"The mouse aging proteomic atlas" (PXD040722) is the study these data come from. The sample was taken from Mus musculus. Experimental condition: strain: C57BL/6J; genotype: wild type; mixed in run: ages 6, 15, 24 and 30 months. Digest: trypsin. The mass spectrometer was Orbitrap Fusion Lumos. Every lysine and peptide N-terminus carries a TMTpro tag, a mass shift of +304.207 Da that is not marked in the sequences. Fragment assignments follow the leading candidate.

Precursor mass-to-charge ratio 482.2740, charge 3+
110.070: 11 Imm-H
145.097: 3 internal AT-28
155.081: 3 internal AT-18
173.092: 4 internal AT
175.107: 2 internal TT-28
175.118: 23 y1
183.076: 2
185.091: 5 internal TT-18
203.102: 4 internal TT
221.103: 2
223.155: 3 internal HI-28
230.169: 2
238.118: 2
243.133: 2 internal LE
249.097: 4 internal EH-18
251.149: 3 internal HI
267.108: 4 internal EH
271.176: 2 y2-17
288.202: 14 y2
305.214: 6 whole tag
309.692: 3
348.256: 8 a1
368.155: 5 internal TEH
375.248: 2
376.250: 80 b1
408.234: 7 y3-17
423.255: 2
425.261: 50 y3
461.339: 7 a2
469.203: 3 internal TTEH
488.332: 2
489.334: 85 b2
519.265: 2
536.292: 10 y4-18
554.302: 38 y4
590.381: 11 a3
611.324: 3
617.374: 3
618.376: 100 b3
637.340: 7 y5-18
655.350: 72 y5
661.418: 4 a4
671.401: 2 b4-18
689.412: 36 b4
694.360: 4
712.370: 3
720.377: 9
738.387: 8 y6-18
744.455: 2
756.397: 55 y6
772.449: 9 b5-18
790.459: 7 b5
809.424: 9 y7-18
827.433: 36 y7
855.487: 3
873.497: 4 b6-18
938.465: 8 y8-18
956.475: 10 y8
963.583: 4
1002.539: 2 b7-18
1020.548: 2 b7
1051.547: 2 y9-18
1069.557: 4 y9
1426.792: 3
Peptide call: ALEATTEHIR - 99%
Modified residues: only the fixed ones; Bonds covered: 9 of 9; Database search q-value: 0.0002; Protein match: Talin-1 (Tln1, P26039); Species: Mus musculus; Observed mass: 1443.800 Da; Residues the ladder does not order: none